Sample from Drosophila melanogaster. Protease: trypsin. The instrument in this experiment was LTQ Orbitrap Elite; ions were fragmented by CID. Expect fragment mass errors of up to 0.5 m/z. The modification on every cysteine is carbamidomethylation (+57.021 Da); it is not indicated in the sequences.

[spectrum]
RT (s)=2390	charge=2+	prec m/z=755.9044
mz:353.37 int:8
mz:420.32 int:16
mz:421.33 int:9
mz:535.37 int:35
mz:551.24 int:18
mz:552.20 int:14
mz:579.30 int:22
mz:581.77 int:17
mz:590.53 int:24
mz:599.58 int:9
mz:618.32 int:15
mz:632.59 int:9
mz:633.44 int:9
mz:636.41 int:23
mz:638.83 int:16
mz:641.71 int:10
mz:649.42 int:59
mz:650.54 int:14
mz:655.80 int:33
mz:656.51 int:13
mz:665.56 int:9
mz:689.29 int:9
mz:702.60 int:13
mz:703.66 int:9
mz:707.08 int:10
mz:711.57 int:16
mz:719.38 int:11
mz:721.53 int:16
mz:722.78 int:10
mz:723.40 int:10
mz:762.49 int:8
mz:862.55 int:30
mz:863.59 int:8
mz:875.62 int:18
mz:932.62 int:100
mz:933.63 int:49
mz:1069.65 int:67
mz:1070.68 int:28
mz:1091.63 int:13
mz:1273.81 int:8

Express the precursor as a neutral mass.
Taking the proton mass 1.00728 off the m/z and then multiplying by 2 gives 1509.794 Da.

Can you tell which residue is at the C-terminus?
Residue: lysine (K).

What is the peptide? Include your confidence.
AELQHGILTQCIK (99%)

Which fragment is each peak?
ion	m/z
y3	420.32
y9++	535.37
b5	579.30
y10-H2O++	590.53
y10++	599.58
b6-H2O	618.32
b6	636.41
y5	649.42
y5 13C	650.54
y11++	655.80
y12-H2O++	711.57
a7	721.53
y6	762.49
b8	862.55
b8 13C	863.59
y7	875.62
y8	932.62
y8 13C	933.63
y9	1069.65
y9 13C	1070.68
b10	1091.63